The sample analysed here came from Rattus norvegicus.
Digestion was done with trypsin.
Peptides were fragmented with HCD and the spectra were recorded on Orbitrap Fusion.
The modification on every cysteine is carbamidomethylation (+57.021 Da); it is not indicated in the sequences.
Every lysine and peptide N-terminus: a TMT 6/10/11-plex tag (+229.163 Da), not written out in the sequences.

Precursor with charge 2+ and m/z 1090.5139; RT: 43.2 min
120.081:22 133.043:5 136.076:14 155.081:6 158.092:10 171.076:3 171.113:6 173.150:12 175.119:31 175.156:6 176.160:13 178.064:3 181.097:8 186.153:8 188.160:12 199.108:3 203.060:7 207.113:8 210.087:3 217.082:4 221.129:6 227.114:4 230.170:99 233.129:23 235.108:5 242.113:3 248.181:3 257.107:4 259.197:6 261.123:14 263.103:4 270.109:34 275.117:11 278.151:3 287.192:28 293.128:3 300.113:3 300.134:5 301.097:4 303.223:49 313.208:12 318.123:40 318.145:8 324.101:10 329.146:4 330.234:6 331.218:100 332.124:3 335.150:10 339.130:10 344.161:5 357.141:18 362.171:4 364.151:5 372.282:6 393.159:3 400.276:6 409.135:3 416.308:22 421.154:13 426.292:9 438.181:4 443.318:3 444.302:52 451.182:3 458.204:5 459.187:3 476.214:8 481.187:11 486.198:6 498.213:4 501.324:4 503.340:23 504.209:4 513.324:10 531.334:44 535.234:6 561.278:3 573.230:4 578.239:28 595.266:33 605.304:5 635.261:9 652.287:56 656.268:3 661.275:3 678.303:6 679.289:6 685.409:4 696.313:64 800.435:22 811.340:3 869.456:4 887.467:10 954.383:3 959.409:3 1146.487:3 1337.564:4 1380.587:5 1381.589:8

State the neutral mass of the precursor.
Neutral mass: 2179.013 Da; formula: (m/z − 1.00728) × 2.

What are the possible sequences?
TLSPGDSFSTFDTPYCR [almost certain, 99%]

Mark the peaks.
120.081 → imm. F
133.043 → imm. C(cam)
136.076 → imm. Y
155.081 → PG internal
158.092 → y1-NH3
171.113 → TP-CO internal
175.119 → y1
181.097 → TP-H2O internal
199.108 → TP internal
207.113 → SF-CO internal
217.082 → DT internal
230.170 → intact tag
233.129 → PY-CO internal
235.108 → SF internal
242.113 → SPG internal
261.123 → PY internal
263.103 → FD internal
270.109 → PGD internal
303.223 → a1
318.123 → y2-NH3
324.101 → YC internal
331.218 → b1
335.150 → y2
344.161 → TPY-H2O internal
357.141 → SPGD internal
362.171 → TPY internal
364.151 → TFD internal
416.308 → a2
421.154 → PYC internal
426.292 → b2-H2O
444.302 → b2
451.182 → STFD internal
481.187 → y3-NH3
498.213 → y3
503.340 → a3
504.209 → PGDSF internal
513.324 → b3-H2O
531.334 → b3
578.239 → y4-NH3
595.266 → y4
678.303 → y5-H2O
679.289 → y5-NH3
685.409 → b5
696.313 → y5
800.435 → b6
811.340 → y6
869.456 → b7-H2O
887.467 → b7
1146.487 → y9
1380.587 → y11
1381.589 → y11 isotope